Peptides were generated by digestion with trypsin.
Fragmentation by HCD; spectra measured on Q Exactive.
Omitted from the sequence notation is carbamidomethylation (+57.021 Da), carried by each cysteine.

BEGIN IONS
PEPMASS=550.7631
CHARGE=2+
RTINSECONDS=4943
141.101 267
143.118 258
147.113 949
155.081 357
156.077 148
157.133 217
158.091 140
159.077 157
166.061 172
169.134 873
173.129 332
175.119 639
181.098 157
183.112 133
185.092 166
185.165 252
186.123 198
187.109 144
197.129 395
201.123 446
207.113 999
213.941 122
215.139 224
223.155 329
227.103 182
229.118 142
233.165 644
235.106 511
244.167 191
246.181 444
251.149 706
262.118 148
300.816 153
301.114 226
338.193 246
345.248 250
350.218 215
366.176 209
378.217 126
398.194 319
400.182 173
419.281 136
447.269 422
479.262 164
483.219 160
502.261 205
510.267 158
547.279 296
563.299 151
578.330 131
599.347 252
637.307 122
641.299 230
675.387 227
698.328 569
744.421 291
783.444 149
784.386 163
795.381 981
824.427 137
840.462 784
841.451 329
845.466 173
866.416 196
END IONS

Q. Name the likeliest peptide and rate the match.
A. {"SFAPGMSTFR": "very high"}

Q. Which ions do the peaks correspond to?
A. 175.119 is y(1) | 510.267 is y(4) | 698.328 is y(6) | 795.381 is y(7) | 398.194 is y(7)^2 | 866.416 is y(8) | 235.106 is b(2) | 158.091 is y(1)-NH3 | 207.113 is a(2)

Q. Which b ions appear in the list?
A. b2.

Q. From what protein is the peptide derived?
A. ubiquitinyl hydrolase 1 (Usp24, A0A8I6A2B7), residues 1181 to 1190.

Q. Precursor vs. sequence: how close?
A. Compared with the calculated m/z (550.7633), the error amounts to -0.4 ppm.

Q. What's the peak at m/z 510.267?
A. The peak at m/z 510.267 belongs to y(4), i.e. the last 4 residues (STFR), charge 1+.